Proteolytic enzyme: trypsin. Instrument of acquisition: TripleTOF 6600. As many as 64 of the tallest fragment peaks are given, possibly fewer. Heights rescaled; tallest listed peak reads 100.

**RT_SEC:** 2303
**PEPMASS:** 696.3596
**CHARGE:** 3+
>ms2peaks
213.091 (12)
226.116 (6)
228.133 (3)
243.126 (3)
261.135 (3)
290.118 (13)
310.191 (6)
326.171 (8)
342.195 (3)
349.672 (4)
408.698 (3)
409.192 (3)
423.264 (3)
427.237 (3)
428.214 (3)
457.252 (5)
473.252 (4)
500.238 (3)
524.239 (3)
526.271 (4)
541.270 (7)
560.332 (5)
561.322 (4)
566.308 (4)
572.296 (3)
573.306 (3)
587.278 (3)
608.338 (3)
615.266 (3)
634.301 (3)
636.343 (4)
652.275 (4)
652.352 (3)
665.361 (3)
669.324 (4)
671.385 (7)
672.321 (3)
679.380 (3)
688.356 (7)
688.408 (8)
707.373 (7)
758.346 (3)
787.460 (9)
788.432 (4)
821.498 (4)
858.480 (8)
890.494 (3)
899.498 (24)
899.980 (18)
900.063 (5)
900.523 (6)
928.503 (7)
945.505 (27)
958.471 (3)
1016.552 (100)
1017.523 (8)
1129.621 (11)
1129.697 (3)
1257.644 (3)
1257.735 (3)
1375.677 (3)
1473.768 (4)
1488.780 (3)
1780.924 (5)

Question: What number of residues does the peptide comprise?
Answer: 19 residues in total.

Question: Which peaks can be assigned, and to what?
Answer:
  423.264 y3
  560.332 y4
  688.356 y5
  787.460 y6
  858.480 y7
  945.505 y8
  473.252 y8++
  1016.552 y9
  1129.621 y10
  1257.735 y11
  899.498 y16++
  290.118 b3
  615.266 b6
  928.503 y8-NH3
  1780.924 y16-NH3
  890.494 y16-H2O++
  226.116 b3-CH4SO
  587.278 a6
  213.091 internal-PD
  228.133 internal-VQ
  326.171 internal-PDI
  427.237 internal-NQLA
  669.324 internal-PDITNQ

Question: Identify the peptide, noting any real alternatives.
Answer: AAM[Oxidation]PDITNQLASAVQHIYK
Estimated confidence: near certain, 99%
Next best: none close

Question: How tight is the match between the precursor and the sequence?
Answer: Against the calculated m/z of 696.3579, the error is +2.5 ppm.

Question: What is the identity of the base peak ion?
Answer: m/z 1016.552 corresponds to y9, i.e. the last 9 residues (ASAVQHIYK), charge 1+.